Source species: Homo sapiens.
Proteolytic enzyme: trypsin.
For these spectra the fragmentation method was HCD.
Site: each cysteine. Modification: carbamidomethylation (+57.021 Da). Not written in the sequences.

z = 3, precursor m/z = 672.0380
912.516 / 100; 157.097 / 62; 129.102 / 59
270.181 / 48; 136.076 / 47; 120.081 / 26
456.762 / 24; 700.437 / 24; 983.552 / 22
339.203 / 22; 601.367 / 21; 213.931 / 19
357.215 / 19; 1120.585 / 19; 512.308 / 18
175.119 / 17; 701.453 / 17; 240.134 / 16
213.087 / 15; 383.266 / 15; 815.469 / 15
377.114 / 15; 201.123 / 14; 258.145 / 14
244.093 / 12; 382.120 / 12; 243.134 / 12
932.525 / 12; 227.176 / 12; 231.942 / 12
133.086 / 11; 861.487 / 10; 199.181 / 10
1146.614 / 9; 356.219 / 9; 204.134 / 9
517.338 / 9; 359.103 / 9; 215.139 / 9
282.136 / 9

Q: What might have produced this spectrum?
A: [Carbamyl]-LLLELDQYAPDVAELIR
Posterior probability: 99%

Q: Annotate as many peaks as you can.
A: 129.102 [a1] | 136.076 [imm Y] | 157.097 [b1] | 175.119 [y1] | 199.181 [internal-LL-CO] | 213.087 [internal-PD] | 215.139 [internal-LE-CO] | 227.176 [internal-LL] | 243.134 [internal-LE] | 244.093 [internal-DQ] | 270.181 [b2] | 356.219 [internal-LLE] | 383.266 [b3] | 456.762 [y8^2] | 512.308 [b4] | 601.367 [y5] | 700.437 [y6] | 815.469 [y7] | 912.516 [y8] | 983.552 [y9] | 1146.614 [y10]

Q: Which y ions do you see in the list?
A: y1, y5, y6, y7, y8, y9 and y10.

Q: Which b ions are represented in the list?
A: b1, b2, b3 and b4.

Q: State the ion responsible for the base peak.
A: mz=912.516; ion=y8; description=the last 8 residues (PDVAELIR), charge 1+